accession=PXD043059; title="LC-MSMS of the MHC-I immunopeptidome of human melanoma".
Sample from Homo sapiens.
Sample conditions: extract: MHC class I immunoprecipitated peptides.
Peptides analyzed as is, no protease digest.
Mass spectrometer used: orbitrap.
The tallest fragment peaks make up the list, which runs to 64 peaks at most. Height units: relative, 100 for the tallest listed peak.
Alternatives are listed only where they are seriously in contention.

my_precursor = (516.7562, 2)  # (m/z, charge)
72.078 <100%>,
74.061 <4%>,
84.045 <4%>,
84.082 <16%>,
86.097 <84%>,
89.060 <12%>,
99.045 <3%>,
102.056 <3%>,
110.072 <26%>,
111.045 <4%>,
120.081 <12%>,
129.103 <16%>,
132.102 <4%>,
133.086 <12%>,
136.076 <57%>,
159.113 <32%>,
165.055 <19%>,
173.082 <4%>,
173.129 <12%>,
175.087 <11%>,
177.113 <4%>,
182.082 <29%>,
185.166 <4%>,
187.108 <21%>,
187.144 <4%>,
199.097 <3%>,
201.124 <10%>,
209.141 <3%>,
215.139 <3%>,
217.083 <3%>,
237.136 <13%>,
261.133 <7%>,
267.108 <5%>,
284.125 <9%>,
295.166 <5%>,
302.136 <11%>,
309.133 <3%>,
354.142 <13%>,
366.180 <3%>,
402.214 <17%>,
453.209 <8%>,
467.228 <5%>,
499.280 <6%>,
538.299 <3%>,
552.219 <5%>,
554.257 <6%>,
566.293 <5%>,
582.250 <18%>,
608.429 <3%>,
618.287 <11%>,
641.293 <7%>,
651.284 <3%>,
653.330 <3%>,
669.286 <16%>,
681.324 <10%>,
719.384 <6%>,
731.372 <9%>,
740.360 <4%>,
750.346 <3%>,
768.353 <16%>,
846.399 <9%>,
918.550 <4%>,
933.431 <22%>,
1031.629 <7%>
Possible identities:
* VSDLSEHVF - 0.99
Calculated mass: 1031.4924 Da
Intensity explained: 46%
Backbone bonds with an ion: 6 of 8
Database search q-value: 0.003
Protein match: Sister chromatid cohesion protein PDS5 homolog A (PDS5A, Q29RF7)
Location: 258-266
Species: Homo sapiens
Peak assignments:
86.10	imm L/I
159.11	a2
110.07	imm H
933.43	y8
187.11	b2
402.21	y3
768.35	b7
237.14	int(HV)
354.14	int(SEH)
173.13	int(LS-CO)
120.08	imm F
302.14	b3
618.29	y5
201.12	int(LS)
284.13	b3-H2O
846.40	y7
731.37	y6
453.21	int(SEHV)
267.11	int(EH)
467.23	int(LSEH)
84.05	imm E-H2O
740.36	a7
366.18	int(EHV)
217.08	int(SE)
209.14	int(HV-CO)
750.35	b7-H2O
102.06	imm E